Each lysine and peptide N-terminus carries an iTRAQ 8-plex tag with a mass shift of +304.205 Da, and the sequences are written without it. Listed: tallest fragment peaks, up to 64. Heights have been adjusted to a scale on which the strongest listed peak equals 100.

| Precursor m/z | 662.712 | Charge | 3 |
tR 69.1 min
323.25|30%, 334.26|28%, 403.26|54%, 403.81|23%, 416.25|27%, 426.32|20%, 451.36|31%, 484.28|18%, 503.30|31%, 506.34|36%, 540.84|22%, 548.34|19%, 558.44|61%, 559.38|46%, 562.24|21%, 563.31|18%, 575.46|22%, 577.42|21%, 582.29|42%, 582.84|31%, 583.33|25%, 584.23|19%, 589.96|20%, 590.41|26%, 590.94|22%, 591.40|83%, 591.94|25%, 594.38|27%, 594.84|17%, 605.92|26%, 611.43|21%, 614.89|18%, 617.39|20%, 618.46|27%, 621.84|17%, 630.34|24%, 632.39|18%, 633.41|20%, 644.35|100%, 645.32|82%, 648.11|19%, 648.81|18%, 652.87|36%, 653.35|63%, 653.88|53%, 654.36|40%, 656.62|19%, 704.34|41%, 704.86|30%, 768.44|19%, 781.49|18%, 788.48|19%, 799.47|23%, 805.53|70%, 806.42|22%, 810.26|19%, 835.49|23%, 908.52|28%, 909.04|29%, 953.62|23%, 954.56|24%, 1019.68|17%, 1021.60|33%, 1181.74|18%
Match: PHPYPALTPEQK
How sure: probable, 95%
Modified residues: only the fixed ones
Observed mass: 1985.114 Da
Annotation:
y4++ 403.26
y1+ 451.36
b6++ 484.28
b7++ 540.84
b8++ 591.40
y8++ 594.38
b3-H2O+ 618.46
b10++ 704.34
b11++ 768.44
b4-H2O+ 781.49
y4-NH3+ 788.48
b4+ 799.47
y4+ 805.53
y4+ isotope 806.42
y6+ 1019.68
b8+ 1181.74

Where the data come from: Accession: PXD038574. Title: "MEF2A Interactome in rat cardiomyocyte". The specimen is from Rattus norvegicus. Recorded for this sample: strain: Sprague Dawley; material: primary neonatal cardiomyocytes; treatment: anti-Flag immunoprecipitation; medium: DMEM/F12 with 10% fetal bovine serum; mixed conditions: 3 Flag-MEF2A transfected and 3 non-transfected control IPs. The peptides come from proteins digested with trypsin. Run on Orbitrap Fusion, fragmented with CID. Fragments were measured at unit resolution, so match them within 0.5 m/z.